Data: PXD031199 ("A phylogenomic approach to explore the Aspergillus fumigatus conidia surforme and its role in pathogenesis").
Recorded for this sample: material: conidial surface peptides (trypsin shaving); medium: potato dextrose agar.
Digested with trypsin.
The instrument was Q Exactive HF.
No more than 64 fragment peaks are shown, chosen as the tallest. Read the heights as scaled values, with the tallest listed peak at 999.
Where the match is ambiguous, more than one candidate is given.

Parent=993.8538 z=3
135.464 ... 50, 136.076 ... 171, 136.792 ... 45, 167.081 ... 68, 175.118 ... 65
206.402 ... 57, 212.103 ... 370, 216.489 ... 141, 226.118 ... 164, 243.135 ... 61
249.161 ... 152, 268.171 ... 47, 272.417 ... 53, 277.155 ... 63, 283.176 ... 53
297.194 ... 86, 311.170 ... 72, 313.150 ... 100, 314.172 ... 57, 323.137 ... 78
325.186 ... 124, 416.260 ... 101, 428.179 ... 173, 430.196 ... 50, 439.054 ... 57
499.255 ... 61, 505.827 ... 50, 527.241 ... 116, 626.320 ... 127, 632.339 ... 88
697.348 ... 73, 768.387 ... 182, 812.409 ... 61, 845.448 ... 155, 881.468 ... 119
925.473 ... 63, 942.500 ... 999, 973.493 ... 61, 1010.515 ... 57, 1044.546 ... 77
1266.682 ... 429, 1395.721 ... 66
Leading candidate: YLPQSDVVAAIEALNEPNIPGGVSEAGLR
Certainty: high, 90%
Explained intensity: 70% | Bonds covered: 10 of 28 | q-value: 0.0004 | Observed mass: 2978.540 Da | Residues the ladder does not order: Y1-L2, P3-A9, I11-N15, P17-I19, G21-V23, S24-E25, A26-L28
Ions assigned:
136.08 → imm(Y)
175.12 → y1
212.10 → int. PN
226.12 → int. PQ
243.14 → int. IE
249.16 → a2
277.16 → b2
311.17 → int. PGGV
313.15 → int. PQS
314.17 → int. DVV
325.19 → int. PNI
416.26 → y4
428.18 → int. PQSD
430.20 → int. QSDV
632.34 → y6
845.45 → y9
925.47 → y10-NH3
942.50 → y10
973.49 → b9
1044.55 → b10
1266.68 → y13
1395.72 → y14